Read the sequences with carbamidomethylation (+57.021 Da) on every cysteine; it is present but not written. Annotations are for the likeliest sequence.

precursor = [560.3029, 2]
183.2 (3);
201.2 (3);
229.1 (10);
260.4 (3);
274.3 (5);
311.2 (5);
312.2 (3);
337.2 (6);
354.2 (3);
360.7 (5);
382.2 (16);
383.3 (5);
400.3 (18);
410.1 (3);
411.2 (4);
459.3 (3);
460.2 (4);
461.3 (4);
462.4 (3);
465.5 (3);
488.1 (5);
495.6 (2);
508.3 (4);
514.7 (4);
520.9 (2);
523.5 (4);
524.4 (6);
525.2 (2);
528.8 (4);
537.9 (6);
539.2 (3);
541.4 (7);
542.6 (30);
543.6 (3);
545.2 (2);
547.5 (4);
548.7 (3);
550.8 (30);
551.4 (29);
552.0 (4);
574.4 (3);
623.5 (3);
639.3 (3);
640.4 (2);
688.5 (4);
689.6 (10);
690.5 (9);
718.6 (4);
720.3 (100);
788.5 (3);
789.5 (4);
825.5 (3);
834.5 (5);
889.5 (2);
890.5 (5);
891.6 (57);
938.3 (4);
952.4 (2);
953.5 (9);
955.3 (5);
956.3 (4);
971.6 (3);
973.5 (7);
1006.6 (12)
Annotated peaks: a2 = 201.2, b2 = 229.1, b4-H2O = 382.2, b4 = 400.3, y4 = 508.3, prec-H2O²⁺ = 551.4, y5 = 623.5, y6 = 720.3, y7 = 834.5, y8 = 891.6, y9 = 1006.6
Leading candidate: IDGNPDELIK[+6.0201] (secure, 99%)
Chemical formula: C42[13C]6H80N12O18
Monoisotopic mass: 1118.5915 Da
Precursor error: -0.2 ppm
Share of listed intensity explained: 49%
Bond coverage: 6 of 9
Protein match: Proteasome subunit alpha type-6 (PRE5, P40302)
Residues: 182-191
Stretches of unproven order: E7-K10

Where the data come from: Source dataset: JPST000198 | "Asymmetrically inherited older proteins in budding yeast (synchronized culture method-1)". The sample originates from Saccharomyces cerevisiae. Sample conditions: material: mother cells; treatment: alpha-factor synchronization; time: one cell cycle after G1 release; fraction: fraction 2. Protein digestion was performed with trypsin. Spectra from LTQ Orbitrap. The fragment scans are low resolution (about ±0.5 m/z).